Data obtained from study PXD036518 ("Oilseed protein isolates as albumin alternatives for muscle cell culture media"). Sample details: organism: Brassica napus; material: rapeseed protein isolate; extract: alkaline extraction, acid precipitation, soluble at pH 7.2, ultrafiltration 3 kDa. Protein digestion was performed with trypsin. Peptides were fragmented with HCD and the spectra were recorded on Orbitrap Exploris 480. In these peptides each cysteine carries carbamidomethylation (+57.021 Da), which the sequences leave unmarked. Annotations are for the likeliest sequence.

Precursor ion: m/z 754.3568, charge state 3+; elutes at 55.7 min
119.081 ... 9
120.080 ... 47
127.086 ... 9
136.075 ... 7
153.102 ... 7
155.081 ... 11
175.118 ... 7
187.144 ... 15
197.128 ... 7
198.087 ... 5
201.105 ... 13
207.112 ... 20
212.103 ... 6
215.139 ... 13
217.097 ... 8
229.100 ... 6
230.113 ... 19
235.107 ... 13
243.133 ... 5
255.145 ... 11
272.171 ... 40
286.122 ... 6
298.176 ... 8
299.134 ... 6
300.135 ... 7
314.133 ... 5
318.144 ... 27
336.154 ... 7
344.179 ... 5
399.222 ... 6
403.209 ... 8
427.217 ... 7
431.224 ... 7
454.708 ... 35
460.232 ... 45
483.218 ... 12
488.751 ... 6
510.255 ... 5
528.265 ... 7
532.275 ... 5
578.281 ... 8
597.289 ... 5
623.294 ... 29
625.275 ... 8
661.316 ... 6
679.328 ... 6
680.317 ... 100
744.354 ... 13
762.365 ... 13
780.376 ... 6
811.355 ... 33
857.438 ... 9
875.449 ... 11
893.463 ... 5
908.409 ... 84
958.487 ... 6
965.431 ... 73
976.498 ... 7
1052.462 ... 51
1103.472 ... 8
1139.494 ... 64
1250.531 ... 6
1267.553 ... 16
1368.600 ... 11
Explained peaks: 175.118 is y(1) +R; 272.171 is y(2) +P; 403.209 is y(3) +M; 460.232 is y(4) +G; 623.294 is y(5) +Y; 680.317 is y(6) +G; 811.355 is y(7) +M; 908.409 is y(8) +P; 454.708 is y(8)^2; 965.431 is y(9) +G; 483.218 is y(9)^2; 1052.462 is y(10) +S; 1139.494 is y(11) +S; 1267.553 is y(12) +Q; 1368.600 is y(13) +T; 235.107 is b(2) +FS; 336.154 is b(3) +T; 578.281 is b(5) +LE; 679.328 is b(6) +T; 780.376 is b(7) +T; 893.463 is b(8) +L; 255.145 is y(2)-NH3; 1250.531 is y(12)-NH3; 625.275 is y(12)-H2O^2; 217.097 is b(2)-H2O; 318.144 is b(3)-H2O; 431.224 is b(4)-H2O; 661.316 is b(6)-H2O; 762.365 is b(7)-H2O; 875.449 is b(8)-H2O; 976.498 is b(9)-H2O; 207.112 is a(2); 127.086 is internal-GP-CO; 155.081 is internal-GP; 187.144 is internal-TL-CO; 197.128 is internal-TL-H2O; 201.105 is internal-PM-CO; 212.103 is internal-TQ-H2O; 215.139 is internal-TL; 229.100 is internal-PM; 230.113 is internal-TQ; 243.133 is internal-LE; 286.122 is internal-GPM; 344.179 is internal-TLE; 120.080 is immonium F; 136.075 is immonium Y
Proposed sequence: FSTLETTLTQSSGPMGYGMPR [0.99]
PTMs: none | Monoisotopic mass: 2260.0504 Da | Explained intensity: 88% | Measured neutral mass: 2260.049 Da